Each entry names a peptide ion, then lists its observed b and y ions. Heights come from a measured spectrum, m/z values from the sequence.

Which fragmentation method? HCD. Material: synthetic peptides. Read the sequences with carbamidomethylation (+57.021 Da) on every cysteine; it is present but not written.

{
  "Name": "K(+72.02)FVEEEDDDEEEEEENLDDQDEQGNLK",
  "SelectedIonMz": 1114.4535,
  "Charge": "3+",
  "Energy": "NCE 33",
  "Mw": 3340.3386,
  "masses": [147.113, 348.192, 431.261, 447.260, 559.320, 1046.475, 1161.502, 1388.629],
  "heights": [793, 447, 527, 836, 500, 699, 999, 302],
  "ann": ["y1", "b2", "y4", "b3", "y5", "y9", "y10", "y12"]
}

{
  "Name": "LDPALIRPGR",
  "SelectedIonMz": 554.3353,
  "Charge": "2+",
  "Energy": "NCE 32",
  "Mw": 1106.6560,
  "masses": [175.119, 229.118, 232.140, 299.693, 326.171, 329.193, 356.235, 390.242, 391.753, 397.208, 440.280, 467.279, 485.294, 497.793, 510.292, 598.378, 623.376, 711.462, 779.477, 782.500, 879.552, 933.552, 994.579],
  "heights": [35, 26, 1, 4, 4, 30, 5, 3, 3, 10, 999, 1, 10, 17, 12, 8, 2, 6, 4, 8, 10, 2, 3],
  "ann": ["y1", "b2", "y2", "y5++", "b3", "y3", "y6++", "b7++", "y7++", "b4", "y8++", "b9++", "y4", "y9++", "b5", "y5", "b6", "y6", "b7", "y7", "y8", "b9", "y9"]
}

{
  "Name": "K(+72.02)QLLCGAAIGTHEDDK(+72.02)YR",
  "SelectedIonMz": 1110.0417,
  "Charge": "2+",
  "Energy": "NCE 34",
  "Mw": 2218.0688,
  "masses": [175.119, 329.182, 338.182, 442.266, 538.298, 555.350, 653.325, 897.395, 1034.454, 1192.523, 1305.607, 1376.644, 1504.703],
  "heights": [216, 999, 143, 997, 426, 138, 269, 130, 192, 840, 295, 360, 410],
  "ann": ["y1", "b2", "y2", "b3", "y3", "b4", "y4", "y6", "y7", "y9", "y10", "y11", "y13"]
}

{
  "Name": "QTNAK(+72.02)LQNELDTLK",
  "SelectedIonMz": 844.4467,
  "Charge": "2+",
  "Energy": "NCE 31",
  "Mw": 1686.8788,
  "masses": [147.113, 230.114, 260.197, 344.156, 361.245, 415.194, 476.271, 550.273, 589.356, 615.310, 714.852, 718.398, 832.441, 960.500, 1073.584, 1273.700, 1344.737, 1458.780],
  "heights": [508, 795, 165, 156, 366, 575, 305, 21, 242, 55, 77, 17, 357, 397, 999, 371, 70, 15],
  "ann": ["y1", "b2", "y2", "b3", "y3", "b4", "y4", "b9++", "y5", "b5", "b12++", "y6", "y7", "y8", "y9", "y10", "y11", "y12"]
}

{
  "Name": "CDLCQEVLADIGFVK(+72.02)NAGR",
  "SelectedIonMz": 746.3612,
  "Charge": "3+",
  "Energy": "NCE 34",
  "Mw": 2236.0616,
  "masses": [175.119, 232.140, 303.178, 309.172, 358.706, 417.220, 617.337, 716.401, 716.405, 863.473, 920.495, 1033.579, 1148.606, 1219.643, 1332.727],
  "heights": [166, 71, 83, 19, 32, 182, 388, 348, 348, 307, 999, 159, 198, 157, 38],
  "ann": ["y1", "y2", "y3", "y5++", "y6++", "y4", "y5", "y13++", "y6", "y7", "y8", "y9", "y10", "y11", "y12"]
}

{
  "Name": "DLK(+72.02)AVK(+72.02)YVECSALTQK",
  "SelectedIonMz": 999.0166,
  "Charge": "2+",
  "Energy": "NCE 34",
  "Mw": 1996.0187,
  "masses": [147.113, 229.118, 275.171, 376.219, 429.234, 468.726, 489.303, 500.271, 560.340, 599.340, 647.372, 799.456, 962.519, 1061.588, 1437.693],
  "heights": [94, 192, 77, 291, 999, 126, 172, 580, 138, 158, 118, 110, 51, 39, 51],
  "ann": ["y1", "b2", "y2", "y3", "b3", "y8++", "y4", "b4", "y5", "b5", "y6", "b6", "b7", "b8", "b11"]
}

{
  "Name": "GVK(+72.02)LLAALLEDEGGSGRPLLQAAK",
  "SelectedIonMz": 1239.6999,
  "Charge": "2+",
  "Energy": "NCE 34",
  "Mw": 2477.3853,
  "masses": [147.113, 157.097, 218.150, 289.187, 357.213, 417.246, 470.297, 530.330, 583.381, 654.419, 725.456, 740.466, 838.540, 948.513, 1097.643, 1154.664, 1283.707, 1398.734, 1527.776, 1640.860, 1753.944, 1824.981, 1896.019],
  "heights": [70, 46, 51, 61, 999, 45, 240, 45, 109, 136, 140, 70, 38, 30, 35, 117, 159, 116, 133, 167, 73, 109, 88],
  "ann": ["y1", "b2", "y2", "y3", "b3", "y4", "b4", "y5", "b5", "b6", "b7", "y7", "b8", "y19++", "y11", "y12", "y13", "y14", "y15", "y16", "y17", "y18", "y19"]
}

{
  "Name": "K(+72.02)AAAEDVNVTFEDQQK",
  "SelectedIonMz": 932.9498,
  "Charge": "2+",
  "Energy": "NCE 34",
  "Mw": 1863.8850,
  "masses": [147.113, 272.160, 275.171, 343.198, 403.230, 414.235, 518.257, 543.277, 647.299, 658.304, 757.373, 794.368, 871.416, 895.416, 994.484, 1108.527, 1207.595, 1322.622, 1451.665, 1522.702, 1593.739, 1664.776],
  "heights": [62, 438, 93, 999, 89, 175, 257, 59, 180, 85, 34, 247, 23, 430, 151, 310, 131, 176, 137, 72, 139, 28],
  "ann": ["y1", "b2", "y2", "b3", "y3", "b4", "y4", "b5", "y5", "b6", "b7", "y6", "b8", "y7", "y8", "y9", "y10", "y11", "y12", "y13", "y14", "y15"]
}